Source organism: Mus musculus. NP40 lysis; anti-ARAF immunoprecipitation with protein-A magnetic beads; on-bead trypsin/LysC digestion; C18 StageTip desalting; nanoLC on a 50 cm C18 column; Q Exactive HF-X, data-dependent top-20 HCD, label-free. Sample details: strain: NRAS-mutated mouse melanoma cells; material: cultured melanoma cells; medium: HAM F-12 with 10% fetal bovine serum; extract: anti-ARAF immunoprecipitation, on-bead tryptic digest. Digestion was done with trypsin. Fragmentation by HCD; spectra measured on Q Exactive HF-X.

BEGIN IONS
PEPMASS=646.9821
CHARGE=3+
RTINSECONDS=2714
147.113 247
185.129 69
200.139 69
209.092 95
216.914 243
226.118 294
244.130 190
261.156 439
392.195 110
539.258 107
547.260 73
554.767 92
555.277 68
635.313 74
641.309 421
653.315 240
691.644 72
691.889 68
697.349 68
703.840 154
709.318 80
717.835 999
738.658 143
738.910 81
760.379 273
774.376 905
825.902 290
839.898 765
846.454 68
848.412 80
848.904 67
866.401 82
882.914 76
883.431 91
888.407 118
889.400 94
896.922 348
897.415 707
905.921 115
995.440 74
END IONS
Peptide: NRFEGTRSEVEELMNK [90%]
Modified residues: none; Molecular formula: C80H131N25O29S; Theoretical neutral mass: 1937.9265 Da; Mass error: -1.1 ppm; Share of listed intensity explained: 62%; Cleavages seen: 7 of 15; From protein: Rho GTPase-activating protein 10 (Arhgap10, Q6Y5D8); Order taken from the database: N1-E4, G5-E9, V10-E11
Fragment assignments:
147.11 y1
244.13 y2-NH3
261.16 y2
392.20 y3
539.26 b9++
547.26 b4
641.31 precursor-NH3+++
653.32 b11++
709.32 b12-NH3++
717.84 b12++
774.38 b13++
825.90 y14-H2O++
839.90 b14++
888.41 b15-NH3++
896.92 b15++